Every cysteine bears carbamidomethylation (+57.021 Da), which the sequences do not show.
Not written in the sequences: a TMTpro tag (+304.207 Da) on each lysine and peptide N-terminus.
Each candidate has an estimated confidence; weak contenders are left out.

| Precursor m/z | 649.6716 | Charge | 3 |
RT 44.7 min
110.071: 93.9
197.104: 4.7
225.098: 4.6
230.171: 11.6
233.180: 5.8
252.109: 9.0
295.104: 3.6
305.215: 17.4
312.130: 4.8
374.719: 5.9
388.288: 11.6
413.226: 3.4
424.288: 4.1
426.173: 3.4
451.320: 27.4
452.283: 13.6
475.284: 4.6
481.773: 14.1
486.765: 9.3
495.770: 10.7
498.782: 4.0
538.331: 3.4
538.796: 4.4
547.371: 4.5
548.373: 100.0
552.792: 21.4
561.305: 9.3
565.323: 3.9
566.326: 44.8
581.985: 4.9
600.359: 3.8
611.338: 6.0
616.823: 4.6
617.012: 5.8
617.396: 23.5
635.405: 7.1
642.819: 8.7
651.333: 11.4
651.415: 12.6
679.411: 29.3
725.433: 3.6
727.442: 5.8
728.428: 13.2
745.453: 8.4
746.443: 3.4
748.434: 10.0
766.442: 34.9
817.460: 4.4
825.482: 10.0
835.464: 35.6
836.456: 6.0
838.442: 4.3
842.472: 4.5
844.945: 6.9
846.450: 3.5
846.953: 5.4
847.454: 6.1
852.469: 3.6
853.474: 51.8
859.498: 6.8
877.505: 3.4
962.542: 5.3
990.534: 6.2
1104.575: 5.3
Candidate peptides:
  FNISSHNQS(ph)PK - secure
Elemental formula: C70[13C]14H134N19[15N]4O27P
Monoisotopic mass: 1945.9908 Da
Precursor error: +1.1 ppm
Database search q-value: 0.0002
Protein match: Anaphase-promoting complex subunit 1 (ANAPC1, Q9H1A4)
Protein positions: 369-379
Order not fixed by the main ion series: none
Labelled peaks:
Imm-H	110.071
int SH-CO	197.104
int SH	225.098
int HN	252.109
intact tag	305.215
int SSH	312.130
a1	424.288
int SSHN	426.173
y1	451.320
b1	452.283
b6-H2O++	486.765
b6++	495.770
y6-H3PO4++	498.782
a2	538.331
y2	548.373
b7++	552.792
b2	566.326
b8++	616.823
precursor-H3PO4+++	617.012
y3-H3PO4	617.396
b9-H3PO4++	651.333
a3	651.415
b3	679.411
y4-H3PO4	745.453
b4-H2O	748.434
b4	766.442
a5	825.482
b5-H2O	835.464
b5	853.474
y5-H3PO4	859.498
a6	962.542
b6	990.534
b7	1104.575

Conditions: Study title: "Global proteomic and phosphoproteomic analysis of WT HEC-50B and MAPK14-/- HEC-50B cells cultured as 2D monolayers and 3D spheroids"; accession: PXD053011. The sample analysed here came from Homo sapiens. Conditions of this sample: strain: HEC-50B; material: cells; time: 12 days culture; extract: phosphopeptides (Fe-NTA enrichment); mixed conditions: wild type and MAPK14 knockout, 2D monolayer and 3D spheroid; fraction: 3. Protein digestion was performed with trypsin. These are HCD spectra acquired on Orbitrap Exploris 480.